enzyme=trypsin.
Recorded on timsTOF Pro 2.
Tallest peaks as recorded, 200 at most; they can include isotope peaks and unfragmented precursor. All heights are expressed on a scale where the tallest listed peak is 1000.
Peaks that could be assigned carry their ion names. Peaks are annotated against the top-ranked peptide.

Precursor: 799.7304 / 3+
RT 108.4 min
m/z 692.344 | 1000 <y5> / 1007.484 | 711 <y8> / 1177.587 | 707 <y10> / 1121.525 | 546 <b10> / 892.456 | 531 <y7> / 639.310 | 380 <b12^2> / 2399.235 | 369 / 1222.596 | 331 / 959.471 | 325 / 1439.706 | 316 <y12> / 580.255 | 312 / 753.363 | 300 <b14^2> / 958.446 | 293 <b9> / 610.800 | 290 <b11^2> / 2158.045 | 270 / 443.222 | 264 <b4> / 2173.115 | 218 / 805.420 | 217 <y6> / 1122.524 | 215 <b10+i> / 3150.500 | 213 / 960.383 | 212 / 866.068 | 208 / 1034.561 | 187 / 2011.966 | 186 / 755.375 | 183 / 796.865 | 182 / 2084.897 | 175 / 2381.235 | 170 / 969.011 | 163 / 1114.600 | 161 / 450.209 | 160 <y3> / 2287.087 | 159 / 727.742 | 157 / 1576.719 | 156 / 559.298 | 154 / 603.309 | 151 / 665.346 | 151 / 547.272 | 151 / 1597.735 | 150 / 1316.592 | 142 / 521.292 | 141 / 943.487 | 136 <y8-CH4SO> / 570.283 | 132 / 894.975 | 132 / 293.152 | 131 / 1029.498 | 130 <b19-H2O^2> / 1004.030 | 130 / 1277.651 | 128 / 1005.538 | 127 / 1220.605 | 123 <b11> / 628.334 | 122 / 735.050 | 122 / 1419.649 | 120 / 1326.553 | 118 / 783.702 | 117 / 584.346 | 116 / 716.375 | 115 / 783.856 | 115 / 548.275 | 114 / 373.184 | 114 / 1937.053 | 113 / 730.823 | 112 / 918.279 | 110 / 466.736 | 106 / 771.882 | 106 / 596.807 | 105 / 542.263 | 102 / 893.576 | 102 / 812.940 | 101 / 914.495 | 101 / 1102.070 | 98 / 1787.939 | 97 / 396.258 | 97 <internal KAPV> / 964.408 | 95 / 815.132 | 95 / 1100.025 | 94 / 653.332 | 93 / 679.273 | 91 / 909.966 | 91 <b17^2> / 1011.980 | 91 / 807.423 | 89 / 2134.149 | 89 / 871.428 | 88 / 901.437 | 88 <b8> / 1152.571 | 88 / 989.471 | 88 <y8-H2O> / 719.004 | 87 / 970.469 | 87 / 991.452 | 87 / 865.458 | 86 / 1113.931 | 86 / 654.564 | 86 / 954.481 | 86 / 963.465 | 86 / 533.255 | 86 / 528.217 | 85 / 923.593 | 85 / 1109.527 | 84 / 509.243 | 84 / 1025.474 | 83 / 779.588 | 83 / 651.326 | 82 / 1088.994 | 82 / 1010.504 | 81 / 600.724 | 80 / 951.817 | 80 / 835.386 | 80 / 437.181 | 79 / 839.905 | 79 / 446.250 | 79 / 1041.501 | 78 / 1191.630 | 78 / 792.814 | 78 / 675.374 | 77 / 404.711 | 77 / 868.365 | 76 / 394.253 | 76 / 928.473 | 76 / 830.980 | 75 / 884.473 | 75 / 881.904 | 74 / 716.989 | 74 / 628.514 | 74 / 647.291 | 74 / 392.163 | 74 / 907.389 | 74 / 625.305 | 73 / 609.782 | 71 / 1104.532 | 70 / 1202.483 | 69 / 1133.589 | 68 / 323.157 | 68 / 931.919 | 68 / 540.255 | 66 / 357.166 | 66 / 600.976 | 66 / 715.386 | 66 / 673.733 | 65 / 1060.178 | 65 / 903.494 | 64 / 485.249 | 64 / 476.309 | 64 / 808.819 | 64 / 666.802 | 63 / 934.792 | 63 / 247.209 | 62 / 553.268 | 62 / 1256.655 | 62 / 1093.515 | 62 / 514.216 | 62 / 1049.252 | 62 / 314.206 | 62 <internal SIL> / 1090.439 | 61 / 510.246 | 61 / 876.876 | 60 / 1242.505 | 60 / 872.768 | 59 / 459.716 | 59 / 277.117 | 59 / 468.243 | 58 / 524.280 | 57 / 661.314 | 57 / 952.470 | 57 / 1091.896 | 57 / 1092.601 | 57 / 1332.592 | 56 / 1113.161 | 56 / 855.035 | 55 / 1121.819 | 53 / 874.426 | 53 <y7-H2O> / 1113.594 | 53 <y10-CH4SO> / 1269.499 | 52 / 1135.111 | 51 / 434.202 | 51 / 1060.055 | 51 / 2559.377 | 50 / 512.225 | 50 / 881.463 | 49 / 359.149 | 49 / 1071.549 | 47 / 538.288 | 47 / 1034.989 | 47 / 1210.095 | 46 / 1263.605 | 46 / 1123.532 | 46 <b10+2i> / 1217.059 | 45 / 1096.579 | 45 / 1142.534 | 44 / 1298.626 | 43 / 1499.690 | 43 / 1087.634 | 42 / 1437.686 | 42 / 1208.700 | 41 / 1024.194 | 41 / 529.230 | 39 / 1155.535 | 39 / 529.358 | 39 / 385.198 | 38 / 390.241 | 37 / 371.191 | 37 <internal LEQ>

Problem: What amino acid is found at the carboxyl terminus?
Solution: The residue is arginine (R).

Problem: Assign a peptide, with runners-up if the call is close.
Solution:
1. NEKAPVDFGYVGIDSILEQM[Oxidation]R, near certain, 99%

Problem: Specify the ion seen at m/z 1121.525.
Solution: m/z 1121.525 is labelled b10, which refers to the first 10 residues (NEKAPVDFGY), charge 1+.

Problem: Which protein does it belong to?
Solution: Septin-9 (SEPTIN9, Q9UHD8), residues 269 to 289.

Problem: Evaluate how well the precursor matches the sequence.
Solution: Since the calculated m/z is 799.7300, the error works out to +0.5 ppm.

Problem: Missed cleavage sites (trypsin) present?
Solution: The sequence shows 1: after K3.